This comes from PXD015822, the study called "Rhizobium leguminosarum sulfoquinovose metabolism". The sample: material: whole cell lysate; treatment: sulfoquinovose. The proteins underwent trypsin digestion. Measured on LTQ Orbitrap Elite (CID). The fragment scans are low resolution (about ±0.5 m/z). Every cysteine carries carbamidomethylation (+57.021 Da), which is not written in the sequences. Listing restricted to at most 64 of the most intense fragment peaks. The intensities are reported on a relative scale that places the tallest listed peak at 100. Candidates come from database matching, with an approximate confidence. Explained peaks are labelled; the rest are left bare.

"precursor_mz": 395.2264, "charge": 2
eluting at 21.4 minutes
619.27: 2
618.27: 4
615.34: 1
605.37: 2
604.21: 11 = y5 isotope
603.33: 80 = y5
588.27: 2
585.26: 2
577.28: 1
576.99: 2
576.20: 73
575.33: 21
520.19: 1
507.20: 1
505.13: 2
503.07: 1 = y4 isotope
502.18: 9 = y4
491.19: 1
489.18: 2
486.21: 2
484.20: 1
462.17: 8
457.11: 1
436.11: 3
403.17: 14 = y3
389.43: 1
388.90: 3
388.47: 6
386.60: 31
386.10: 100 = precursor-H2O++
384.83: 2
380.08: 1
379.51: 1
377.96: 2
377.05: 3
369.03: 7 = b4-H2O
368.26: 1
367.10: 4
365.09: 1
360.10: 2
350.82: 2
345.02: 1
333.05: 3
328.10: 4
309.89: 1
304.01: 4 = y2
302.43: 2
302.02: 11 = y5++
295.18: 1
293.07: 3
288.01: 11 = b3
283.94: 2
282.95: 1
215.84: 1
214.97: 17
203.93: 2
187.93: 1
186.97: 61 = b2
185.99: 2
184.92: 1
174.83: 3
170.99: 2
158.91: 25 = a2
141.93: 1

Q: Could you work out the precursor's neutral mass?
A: Computed: 788.438 Da. Method: (m/z − 1.00728) × 2.

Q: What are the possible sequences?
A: SVTVVER
How sure: high, 95%
Runners-up: nothing close

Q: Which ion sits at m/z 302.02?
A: It is y5++ at m/z 302.02: the last 5 residues (TVVER), charge 2+.